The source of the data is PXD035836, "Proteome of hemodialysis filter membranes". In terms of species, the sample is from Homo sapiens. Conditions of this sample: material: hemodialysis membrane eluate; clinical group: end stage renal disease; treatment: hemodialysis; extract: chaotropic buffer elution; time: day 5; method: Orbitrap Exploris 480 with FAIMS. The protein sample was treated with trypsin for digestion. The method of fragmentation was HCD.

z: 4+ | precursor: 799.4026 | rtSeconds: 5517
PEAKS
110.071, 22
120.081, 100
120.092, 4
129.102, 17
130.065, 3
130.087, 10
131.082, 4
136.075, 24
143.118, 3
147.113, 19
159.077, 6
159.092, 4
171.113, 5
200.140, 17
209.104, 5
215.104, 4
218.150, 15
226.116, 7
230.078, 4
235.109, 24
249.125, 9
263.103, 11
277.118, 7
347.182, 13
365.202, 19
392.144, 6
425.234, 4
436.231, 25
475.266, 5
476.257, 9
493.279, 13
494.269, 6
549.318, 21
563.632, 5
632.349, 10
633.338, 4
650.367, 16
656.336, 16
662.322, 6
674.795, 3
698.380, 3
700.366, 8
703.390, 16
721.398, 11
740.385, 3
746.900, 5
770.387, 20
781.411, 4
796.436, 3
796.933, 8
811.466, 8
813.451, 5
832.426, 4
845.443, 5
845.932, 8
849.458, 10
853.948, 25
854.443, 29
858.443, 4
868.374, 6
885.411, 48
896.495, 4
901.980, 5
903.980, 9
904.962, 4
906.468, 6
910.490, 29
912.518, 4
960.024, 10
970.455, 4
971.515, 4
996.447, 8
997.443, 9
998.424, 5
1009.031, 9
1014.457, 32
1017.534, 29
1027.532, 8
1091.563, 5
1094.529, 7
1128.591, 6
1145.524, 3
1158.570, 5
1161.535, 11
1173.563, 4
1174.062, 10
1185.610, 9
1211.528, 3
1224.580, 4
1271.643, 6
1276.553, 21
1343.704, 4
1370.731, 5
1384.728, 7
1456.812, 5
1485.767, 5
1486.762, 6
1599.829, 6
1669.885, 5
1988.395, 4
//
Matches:
#1 NIHALTAQGTSELRVDLVDFEDNYQFAK	confident, 99%
Modifications: none; Molecular formula: C141H216N38O47; Cleavages seen: 21 of 27; Measured neutral mass: 3193.581 Da; Termini: one end was not made by the enzyme
Explained peaks: y1 at 147.113 | y2 at 218.150 | y4 at 493.279 | y5 at 656.336 | y6 at 770.387 | y7 at 885.411 | y8 at 1014.457 | y9 at 1161.535 | y10 at 1276.553 | y18^2 at 1094.529 | y20^2 at 1173.563 | y27^3 at 1027.532 | b4 at 436.231 | b5 at 549.318 | b6 at 650.367 | b7 at 721.398 | b8 at 849.458 | b8^2 at 425.234 | b9 at 906.468 | b14^2 at 746.900 | b15^2 at 796.436 | b16^2 at 853.948 | b17^2 at 910.490 | b18^2 at 960.024 | b19^2 at 1017.534 | y1-H2O at 129.102 | y1-NH3 at 130.087 | y4-H2O at 475.266 | y4-NH3 at 476.257 | y7-NH3 at 868.374 | y8-H2O at 996.447 | y8-NH3 at 997.443 | b3-H2O at 347.182 | b6-H2O at 632.349 | b6-NH3 at 633.338 | b7-H2O at 703.390 | b8-NH3 at 832.426 | b16-NH3^2 at 845.443 | b17-NH3^2 at 901.980 | b19-NH3^2 at 1009.031 | a2 at 200.140 | internal GT-CO at 131.082 | internal GT at 159.077 | internal HA at 209.104 | internal VD at 215.104 | internal DN at 230.078 | internal DF-CO at 235.109 | internal FE-CO at 249.125 | internal DF at 263.103 | internal FE at 277.118 | internal DFE at 392.144 | H immonium at 110.071 | F immonium at 120.081 | Y immonium at 136.075 | b16^2+i at 854.443 | y20^2+i at 1174.062